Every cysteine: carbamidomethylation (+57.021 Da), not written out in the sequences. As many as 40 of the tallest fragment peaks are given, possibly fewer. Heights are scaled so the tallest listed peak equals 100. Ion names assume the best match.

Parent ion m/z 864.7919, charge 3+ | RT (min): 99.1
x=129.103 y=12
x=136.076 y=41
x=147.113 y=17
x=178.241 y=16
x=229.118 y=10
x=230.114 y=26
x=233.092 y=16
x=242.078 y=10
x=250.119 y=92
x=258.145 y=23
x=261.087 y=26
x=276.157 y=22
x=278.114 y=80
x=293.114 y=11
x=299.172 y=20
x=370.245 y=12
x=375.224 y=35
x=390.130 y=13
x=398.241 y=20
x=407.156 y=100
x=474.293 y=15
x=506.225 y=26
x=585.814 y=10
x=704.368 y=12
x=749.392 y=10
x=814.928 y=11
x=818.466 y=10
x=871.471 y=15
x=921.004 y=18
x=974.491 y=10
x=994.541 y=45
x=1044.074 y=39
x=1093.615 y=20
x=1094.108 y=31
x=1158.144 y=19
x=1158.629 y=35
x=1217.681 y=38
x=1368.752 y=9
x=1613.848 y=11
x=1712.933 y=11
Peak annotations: y1-H2O+ = 129.103; Imm-Y = 136.076; y1+ = 147.113; internal-EV = 229.118; a2+ = 250.119; y2-H2O+ = 258.145; b2-NH3+ = 261.087; y2+ = 276.157; b2+ = 278.114; internal-YE = 293.114; y3+ = 375.224; b3-NH3+ = 390.130; b3+ = 407.156; y4+ = 474.293; b4+ = 506.225; y15++ = 814.928; y8+ = 818.466; y16++ = 871.471; y17++ = 921.004; y18++ = 994.541; y19++ = 1044.074; y20++ = 1093.615; y20++ M+1 = 1094.108
Possible sequences:
1. NYEVVFVIRPDLEAEATTAVVEK (0.99)
Molecular formula: C117H186N28O38 | Precursor error: +2.2 ppm | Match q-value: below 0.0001 | Measured neutral mass: 2591.354 Da | Stretches of unproven order: N1-Y2, R9-E15, A16-A19

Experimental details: Organism of origin: Moorella thermoacetica ATCC 39073. Sample details: strain: ATCC 39073. Proteins were cut into peptides with trypsin. Peptides were fragmented with HCD and the spectra were recorded on Orbitrap Fusion Lumos.